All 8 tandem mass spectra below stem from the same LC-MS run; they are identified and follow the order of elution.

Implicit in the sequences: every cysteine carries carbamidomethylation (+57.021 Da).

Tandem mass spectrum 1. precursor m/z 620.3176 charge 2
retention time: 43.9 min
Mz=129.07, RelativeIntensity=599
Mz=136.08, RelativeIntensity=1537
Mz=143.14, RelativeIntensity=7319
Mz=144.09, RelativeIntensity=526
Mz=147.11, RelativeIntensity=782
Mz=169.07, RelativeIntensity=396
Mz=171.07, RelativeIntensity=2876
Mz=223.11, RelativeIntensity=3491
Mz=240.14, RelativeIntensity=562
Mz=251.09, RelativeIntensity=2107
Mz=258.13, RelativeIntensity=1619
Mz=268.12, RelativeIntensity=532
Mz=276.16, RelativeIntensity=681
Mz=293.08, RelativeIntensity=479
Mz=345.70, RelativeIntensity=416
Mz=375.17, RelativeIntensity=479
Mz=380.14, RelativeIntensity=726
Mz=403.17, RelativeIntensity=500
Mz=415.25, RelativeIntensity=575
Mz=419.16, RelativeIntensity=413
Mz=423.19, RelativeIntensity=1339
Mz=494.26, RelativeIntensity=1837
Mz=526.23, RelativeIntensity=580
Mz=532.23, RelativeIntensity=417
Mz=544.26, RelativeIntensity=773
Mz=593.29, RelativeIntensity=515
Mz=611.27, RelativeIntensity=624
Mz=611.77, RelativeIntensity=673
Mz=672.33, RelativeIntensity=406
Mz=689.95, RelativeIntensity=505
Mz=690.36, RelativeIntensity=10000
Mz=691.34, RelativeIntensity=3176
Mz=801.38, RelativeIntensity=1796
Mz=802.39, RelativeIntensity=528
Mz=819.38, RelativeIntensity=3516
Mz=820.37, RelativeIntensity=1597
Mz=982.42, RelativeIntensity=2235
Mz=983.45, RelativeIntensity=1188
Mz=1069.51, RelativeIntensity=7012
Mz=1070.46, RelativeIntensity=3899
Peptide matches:
1) GISYEPVAFEK (confidence 0.99)
Modifications: none | Chemical formula: C58H86N12O18 | Bonds covered: 9 of 10
Marked peaks:
mz,ion
129.07,y1-18
136.08,immonium Y
143.14,a2
147.11,y1
171.07,b2
240.14,b3-18
258.13,b3
276.16,y2
345.70,y6^2
403.17,b4-18
423.19,y3
494.26,y4
526.23,y9-18^2
532.23,b5-18
593.29,y5
611.27,p-18^2
672.33,y6-18
690.36,y6
691.34,y6 13C
801.38,y7-18
819.38,y7
820.37,y7 13C
982.42,y8
983.45,y8 13C
1069.51,y9
1070.46,y9 13C

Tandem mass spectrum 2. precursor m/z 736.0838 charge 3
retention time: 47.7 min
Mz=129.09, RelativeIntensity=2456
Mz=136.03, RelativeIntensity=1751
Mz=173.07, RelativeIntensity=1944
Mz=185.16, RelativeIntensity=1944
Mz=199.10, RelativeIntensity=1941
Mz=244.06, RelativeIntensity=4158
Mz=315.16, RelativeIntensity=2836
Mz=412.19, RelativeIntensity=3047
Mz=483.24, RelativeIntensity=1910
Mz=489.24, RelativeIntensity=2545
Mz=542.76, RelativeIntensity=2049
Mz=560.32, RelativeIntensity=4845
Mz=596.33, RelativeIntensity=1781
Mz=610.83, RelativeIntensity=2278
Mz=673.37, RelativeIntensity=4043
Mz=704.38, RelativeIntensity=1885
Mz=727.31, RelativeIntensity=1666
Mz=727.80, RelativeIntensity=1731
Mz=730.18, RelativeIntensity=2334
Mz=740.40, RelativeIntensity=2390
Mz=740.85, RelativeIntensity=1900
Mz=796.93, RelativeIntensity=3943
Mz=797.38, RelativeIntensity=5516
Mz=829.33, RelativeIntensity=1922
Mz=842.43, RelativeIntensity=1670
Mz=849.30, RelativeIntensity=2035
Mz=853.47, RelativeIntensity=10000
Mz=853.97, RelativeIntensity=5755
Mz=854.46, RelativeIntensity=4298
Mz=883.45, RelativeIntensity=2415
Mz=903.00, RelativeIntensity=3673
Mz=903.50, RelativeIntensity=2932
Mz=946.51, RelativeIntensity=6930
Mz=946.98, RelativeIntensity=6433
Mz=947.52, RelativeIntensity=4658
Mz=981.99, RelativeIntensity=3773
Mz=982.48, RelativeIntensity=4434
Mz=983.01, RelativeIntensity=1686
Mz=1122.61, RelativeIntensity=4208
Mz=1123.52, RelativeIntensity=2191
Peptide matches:
1) DGAASVLIRPAAPGTGVIAGGSIR (confidence 0.99)
Modifications: none | Chemical formula: C95H164N30O30 | Bonds covered: 14 of 23
Marked peaks:
mz,ion
173.07,b2
244.06,b3
315.16,b4
483.24,b6-18
489.24,y5
542.76,y12^2
560.32,y6
596.33,b7-18 or y19-18^3
610.83,b13^2
673.37,y7
727.31,b8
730.18,p-18^3
740.40,y16^2
797.38,y17^2
829.33,y9
853.47,y18^2
883.45,b9
903.00,y19^2
946.51,y20^2
982.48,y21^2
1122.61,b12
1123.52,b12 13C

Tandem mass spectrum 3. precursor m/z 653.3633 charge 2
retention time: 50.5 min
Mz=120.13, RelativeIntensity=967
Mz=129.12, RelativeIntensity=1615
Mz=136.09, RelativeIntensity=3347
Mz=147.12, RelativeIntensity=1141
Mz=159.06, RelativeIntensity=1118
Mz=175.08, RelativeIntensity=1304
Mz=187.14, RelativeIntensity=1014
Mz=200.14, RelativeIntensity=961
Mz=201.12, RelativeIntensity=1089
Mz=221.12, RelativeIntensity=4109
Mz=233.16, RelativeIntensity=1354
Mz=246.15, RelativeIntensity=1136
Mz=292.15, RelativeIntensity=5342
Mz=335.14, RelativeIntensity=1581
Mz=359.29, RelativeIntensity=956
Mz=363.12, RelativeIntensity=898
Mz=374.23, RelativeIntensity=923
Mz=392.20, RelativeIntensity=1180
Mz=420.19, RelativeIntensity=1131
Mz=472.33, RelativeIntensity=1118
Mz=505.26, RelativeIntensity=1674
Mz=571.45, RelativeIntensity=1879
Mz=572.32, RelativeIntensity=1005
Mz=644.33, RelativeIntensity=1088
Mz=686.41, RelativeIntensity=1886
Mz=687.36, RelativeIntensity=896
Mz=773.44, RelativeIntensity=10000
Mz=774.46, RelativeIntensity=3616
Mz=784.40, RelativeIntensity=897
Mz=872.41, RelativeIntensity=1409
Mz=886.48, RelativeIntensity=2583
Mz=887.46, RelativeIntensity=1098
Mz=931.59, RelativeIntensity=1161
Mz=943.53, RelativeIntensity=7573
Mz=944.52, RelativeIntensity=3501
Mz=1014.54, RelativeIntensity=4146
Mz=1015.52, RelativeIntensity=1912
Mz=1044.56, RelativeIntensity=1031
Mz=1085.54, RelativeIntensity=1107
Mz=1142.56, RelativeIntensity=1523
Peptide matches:
1) YGAAGISDVLIAR (confidence 0.99)
Modifications: none | Chemical formula: C58H96N16O18 | Bonds covered: 12 of 12
Marked peaks:
mz,ion
175.08,y1
221.12,b2
246.15,y2
292.15,b3
335.14,a4
359.29,y3
363.12,b4
392.20,a5
420.19,b5
472.33,y4
505.26,a6
571.45,y5
644.33,p-18^2
686.41,y6
687.36,y6 13C
773.44,y7
774.46,y7 13C
886.48,y8
887.46,y8 13C
943.53,y9
944.52,y9 13C
1014.54,y10
1015.52,y10 13C
1085.54,y11
1142.56,y12

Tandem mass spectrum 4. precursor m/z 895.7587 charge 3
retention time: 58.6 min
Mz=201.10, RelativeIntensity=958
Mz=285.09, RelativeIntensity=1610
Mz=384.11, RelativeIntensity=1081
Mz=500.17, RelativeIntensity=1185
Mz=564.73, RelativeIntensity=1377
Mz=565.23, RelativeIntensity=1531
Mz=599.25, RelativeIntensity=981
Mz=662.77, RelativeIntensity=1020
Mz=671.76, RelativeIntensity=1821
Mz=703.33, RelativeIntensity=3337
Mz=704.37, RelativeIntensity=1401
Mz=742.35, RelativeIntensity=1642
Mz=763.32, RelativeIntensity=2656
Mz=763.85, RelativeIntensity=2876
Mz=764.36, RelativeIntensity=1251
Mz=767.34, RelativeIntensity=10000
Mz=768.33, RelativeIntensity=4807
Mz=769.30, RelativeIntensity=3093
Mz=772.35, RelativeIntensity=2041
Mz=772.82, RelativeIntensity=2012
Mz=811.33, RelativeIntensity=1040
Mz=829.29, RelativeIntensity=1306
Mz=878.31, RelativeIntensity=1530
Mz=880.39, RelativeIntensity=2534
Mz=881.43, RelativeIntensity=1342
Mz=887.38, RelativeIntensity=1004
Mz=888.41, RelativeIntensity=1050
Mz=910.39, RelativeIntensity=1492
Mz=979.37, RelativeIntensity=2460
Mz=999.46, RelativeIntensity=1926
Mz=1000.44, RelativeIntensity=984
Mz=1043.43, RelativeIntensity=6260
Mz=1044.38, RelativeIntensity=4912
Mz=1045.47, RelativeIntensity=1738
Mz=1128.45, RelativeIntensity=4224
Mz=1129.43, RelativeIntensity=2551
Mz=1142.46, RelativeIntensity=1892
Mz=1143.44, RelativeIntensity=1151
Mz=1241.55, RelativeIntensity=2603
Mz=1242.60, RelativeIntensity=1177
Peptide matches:
1) AYHEQLSVAEITNSVFEPAGM[Oxidation]M[Oxidation]TK (confidence 0.90)
Modifications: oxidation on M21 and oxidation on M22 | Chemical formula: C116H181N29O40S2 | Bonds covered: 10 of 23
Marked peaks:
mz,ion
384.11,y7^2
500.17,b9^2
565.23,b10^2
599.25,y5
662.77,b12-18^2
671.76,b12^2
742.35,b6
763.32,b14-18^2
767.34,y7
768.33,y7 13C
772.35,b14^2
811.33,b7-18
829.29,b7
878.31,y8-18
910.39,b8-18
999.46,b9
1000.44,b9 13C
1043.43,y9
1044.38,y9 13C
1128.45,b10
1129.43,b10 13C
1142.46,y10
1143.44,y10 13C
1241.55,b11
1242.60,b11 13C

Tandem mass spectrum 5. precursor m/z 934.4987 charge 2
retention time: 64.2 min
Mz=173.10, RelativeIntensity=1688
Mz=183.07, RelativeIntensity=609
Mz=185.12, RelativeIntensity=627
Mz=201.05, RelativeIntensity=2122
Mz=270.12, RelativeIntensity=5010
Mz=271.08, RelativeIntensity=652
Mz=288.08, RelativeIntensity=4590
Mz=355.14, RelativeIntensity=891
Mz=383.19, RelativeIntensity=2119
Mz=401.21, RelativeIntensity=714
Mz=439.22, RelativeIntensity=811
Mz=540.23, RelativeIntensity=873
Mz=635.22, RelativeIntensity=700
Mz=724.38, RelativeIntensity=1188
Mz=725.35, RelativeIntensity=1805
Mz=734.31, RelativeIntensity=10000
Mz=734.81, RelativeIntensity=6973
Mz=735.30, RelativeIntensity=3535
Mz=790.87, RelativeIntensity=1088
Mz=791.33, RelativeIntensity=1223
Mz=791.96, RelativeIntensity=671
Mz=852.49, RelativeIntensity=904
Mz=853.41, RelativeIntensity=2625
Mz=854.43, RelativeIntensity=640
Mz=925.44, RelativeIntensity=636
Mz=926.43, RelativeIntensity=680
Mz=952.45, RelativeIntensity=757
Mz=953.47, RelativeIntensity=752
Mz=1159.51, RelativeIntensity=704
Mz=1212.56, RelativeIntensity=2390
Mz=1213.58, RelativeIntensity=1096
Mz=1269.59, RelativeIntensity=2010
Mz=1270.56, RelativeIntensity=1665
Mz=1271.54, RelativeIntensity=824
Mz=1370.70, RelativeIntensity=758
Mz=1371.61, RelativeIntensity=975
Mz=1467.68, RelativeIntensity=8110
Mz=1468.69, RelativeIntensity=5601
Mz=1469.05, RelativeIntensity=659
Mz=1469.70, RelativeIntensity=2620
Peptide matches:
1) SLSLPTGPYVEALTYTR (confidence 0.99)
Modifications: none | Chemical formula: C85H134N20O27 | Bonds covered: 11 of 16
Marked peaks:
mz,ion
173.10,a2
183.07,b2-18
201.05,b2
270.12,b3-18
288.08,b3
383.19,b4-18
401.21,b4
439.22,y3
540.23,y4
724.38,y6
725.35,a8 or y13-18^2
734.31,y13^2
791.33,y14^2
853.41,y7
854.43,y7 13C
925.44,p-18^2
926.43,p-17^2
952.45,y8
1212.56,y10
1213.58,y10 13C
1269.59,y11
1270.56,y11 13C
1370.70,y12
1467.68,y13
1468.69,y13 13C

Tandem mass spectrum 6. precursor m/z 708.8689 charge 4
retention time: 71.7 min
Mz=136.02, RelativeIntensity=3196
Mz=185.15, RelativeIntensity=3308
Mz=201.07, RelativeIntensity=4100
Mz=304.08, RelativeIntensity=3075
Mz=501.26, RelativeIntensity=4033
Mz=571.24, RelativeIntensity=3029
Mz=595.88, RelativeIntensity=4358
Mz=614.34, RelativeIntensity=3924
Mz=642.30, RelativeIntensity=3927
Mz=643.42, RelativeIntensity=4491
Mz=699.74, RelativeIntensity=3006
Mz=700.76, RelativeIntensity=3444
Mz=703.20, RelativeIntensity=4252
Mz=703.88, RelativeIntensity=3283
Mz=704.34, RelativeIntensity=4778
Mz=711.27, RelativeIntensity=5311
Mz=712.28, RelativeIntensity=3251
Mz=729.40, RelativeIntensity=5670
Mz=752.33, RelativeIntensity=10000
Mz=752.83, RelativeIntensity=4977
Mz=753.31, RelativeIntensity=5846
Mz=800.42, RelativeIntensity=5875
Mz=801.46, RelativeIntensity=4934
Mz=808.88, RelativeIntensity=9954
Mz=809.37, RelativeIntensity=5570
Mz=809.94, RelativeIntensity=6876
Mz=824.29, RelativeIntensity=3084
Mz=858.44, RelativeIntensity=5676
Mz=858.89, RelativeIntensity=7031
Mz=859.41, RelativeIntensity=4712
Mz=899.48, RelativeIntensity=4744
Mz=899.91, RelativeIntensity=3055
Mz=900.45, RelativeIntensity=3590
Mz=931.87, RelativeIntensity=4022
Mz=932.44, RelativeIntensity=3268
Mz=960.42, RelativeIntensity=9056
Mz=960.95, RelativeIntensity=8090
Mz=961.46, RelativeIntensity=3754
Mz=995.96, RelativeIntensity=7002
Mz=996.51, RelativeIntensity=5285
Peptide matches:
1) SGLQNAASIAGM[Oxidation]VLTTECIVADLPEKK (confidence 0.99)
Modifications: oxidation on M12 | Chemical formula: C120H206N32O42S2 | Bonds covered: 13 of 26
Marked peaks:
mz,ion
501.26,y4
571.24,b6
614.34,y5
642.30,b7
704.34,p-18^4
711.27,b8-18
729.40,y6
752.33,y13^2
800.42,y7
808.88,y14^2
858.89,y15^2
899.48,y8
931.87,y16^2
960.42,y17^2
995.96,y18^2

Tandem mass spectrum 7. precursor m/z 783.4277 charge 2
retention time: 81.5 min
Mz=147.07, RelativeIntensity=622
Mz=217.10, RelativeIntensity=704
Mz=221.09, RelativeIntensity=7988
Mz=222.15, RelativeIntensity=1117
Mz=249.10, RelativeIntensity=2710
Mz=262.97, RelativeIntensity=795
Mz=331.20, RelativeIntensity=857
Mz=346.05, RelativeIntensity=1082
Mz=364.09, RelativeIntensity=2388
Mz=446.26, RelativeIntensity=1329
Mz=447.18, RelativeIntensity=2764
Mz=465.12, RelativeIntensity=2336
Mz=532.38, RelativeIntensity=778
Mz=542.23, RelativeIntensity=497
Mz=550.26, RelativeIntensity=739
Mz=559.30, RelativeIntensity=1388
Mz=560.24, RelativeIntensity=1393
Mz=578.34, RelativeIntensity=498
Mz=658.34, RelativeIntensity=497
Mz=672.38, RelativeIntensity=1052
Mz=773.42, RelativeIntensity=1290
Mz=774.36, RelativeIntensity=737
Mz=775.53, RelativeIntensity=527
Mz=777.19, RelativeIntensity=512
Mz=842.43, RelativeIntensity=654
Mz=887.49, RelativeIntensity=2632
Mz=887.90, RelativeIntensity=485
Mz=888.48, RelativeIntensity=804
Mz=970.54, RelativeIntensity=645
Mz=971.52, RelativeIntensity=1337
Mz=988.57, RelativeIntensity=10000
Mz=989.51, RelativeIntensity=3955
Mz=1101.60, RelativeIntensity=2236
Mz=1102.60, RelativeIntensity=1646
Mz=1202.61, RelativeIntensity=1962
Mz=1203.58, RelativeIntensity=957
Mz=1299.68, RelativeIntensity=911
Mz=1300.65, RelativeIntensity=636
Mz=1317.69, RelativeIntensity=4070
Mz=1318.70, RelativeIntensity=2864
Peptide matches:
1) TFDTITNTILDALK (confidence 0.99)
Modifications: none | Chemical formula: C70H116N16O24 | Bonds covered: 11 of 13
Marked peaks:
mz,ion
147.07,y1
221.09,a2
249.10,b2
331.20,y3
346.05,b3-18
364.09,b3
446.26,y4
447.18,b4-18
465.12,b4
550.26,a5
559.30,y5
560.24,b5-18
578.34,b5
672.38,y6
773.42,y7
887.49,y8
970.54,y9-18
971.52,y9-17
988.57,y9
989.51,y9 13C
1101.60,y10
1102.60,y10 13C
1202.61,y11
1203.58,y11 13C
1299.68,y12-18
1317.69,y12
1318.70,y12 13C

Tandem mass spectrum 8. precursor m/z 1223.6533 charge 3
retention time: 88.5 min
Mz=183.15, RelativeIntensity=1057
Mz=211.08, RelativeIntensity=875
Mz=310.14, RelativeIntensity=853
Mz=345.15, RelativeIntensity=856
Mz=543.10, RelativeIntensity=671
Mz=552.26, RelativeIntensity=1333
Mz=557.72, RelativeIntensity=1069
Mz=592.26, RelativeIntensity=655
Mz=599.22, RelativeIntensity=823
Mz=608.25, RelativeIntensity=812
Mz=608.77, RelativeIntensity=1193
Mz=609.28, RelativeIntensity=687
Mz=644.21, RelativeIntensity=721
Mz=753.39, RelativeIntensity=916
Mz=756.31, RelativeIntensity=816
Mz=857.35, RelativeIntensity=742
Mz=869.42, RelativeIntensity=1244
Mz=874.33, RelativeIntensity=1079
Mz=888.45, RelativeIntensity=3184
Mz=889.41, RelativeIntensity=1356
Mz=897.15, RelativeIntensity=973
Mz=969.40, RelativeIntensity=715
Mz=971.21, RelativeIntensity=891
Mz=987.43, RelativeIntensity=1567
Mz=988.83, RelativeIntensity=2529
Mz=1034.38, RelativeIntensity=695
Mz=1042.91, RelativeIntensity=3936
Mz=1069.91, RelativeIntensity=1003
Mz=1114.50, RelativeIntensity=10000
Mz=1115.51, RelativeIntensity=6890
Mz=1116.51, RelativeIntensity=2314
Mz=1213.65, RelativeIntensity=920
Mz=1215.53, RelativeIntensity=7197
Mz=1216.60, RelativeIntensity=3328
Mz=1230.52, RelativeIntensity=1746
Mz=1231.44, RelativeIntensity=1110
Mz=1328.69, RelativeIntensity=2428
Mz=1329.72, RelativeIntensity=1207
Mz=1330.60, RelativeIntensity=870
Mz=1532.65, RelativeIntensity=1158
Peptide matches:
1) LFSENPDAISGVILEPIVGNAGFITPEPGFLEGLR (confidence 0.90)
Modifications: none | Chemical formula: C169H262N40O51 | Bonds covered: 10 of 34
Marked peaks:
mz,ion
345.15,y3
557.72,y10^2
608.77,y11^2
857.35,b8-17
874.33,b8
888.45,y8
889.41,y8 13C
969.40,b9-18
987.43,b9
1042.91,y20^2
1114.50,y10
1115.51,y10 13C
1215.53,y11
1216.60,y11 13C
1230.52,b12
1231.44,b12 13C
1328.69,y12
1329.72,y12 13C
1532.65,y14

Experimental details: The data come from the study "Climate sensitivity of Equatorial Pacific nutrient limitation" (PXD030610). Surface-seawater microbial communities were sampled at five major sites along a tropical Pacific transect running from iron-limited to nitrogen-limited waters, alongside nutrient-addition bioassays and fluorescence measurements. The metaproteomes, focused on Prochlorococcus nutrient-stress and photosystem proteins, were compared across the iron-to-nitrogen limitation transition. 100–120 l seawater filtered on 3 µm and 0.2 µm filters; SDS/HEPES extraction, magnetic bead (SP3) cleanup, trypsin digestion; C18 nanoLC, 100-min gradient, Orbitrap Fusion DDA with ion-trap MS/MS; label-free spectral counting. Conditions of this sample: organism: marine plankton community; material: filtered near-surface seawater particles. Cleaved with trypsin. The instrument used was Orbitrap Fusion. The fragment scans are low resolution (about ±0.5 m/z).